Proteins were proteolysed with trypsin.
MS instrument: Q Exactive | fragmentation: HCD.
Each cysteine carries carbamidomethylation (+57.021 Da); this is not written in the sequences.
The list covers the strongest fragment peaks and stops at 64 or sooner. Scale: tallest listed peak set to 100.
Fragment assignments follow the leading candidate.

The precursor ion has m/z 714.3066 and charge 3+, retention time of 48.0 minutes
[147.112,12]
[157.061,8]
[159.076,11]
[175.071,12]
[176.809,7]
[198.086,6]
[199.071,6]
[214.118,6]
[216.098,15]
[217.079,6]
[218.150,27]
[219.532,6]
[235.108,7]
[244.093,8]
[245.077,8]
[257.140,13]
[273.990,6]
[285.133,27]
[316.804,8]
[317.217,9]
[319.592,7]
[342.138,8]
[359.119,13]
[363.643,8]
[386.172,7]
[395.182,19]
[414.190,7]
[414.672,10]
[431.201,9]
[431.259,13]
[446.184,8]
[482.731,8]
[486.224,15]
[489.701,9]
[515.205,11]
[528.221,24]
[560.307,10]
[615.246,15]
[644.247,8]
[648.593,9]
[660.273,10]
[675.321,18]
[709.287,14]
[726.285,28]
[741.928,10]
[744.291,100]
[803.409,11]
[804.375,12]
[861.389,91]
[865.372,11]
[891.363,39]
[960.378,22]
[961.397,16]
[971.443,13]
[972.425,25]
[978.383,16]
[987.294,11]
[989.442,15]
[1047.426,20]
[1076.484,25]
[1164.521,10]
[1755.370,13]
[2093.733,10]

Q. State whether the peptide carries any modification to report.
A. No modifications to list.

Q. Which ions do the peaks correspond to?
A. 147.112 (y1), 157.061 (int(SS-H2O)), 175.071 (int(SS)), 198.086 (int(SQ-H2O)), 199.071 (int(SE-H2O)), 214.118 (int(NV)), 216.098 (int(SQ)), 217.079 (int(SE)), 218.150 (y2), 235.108 (int(FS)), 244.093 (int(QD)), 245.077 (int(ED)), 257.140 (a2), 285.133 (b2), 317.217 (y3), 359.119 (int(DEN)), 363.643 (b6-H2O++), 395.182 (b3-H2O), 431.201 (y8++), 431.259 (y4), 446.184 (b7++), 486.224 (y9-H2O++), 489.701 (b8++), 528.221 (b4), 560.307 (y5), 615.246 (b5), 660.273 (b12-H2O++), 675.321 (y6), 726.285 (b6-H2O), 744.291 (b6), 804.375 (y7), 861.389 (y8), 891.363 (b7), 960.378 (b8-H2O), 971.443 (y9-H2O), 972.425 (y9-NH3), 978.383 (b8), 989.442 (y9), 1047.426 (b9-H2O), 1076.484 (y10)

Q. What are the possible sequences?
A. HFQDSEFSSSQGEDENVAK (99%)

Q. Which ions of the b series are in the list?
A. b2, b4, b5, b6, b7 and b8.

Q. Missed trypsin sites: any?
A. The peptide contains none.

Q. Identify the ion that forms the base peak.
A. The ion b6 accounts for m/z 744.291: the first 6 residues (HFQDSE), charge 1+.

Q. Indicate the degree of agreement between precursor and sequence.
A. The calculated m/z comes out at 714.3066, for an error of -0.1 ppm.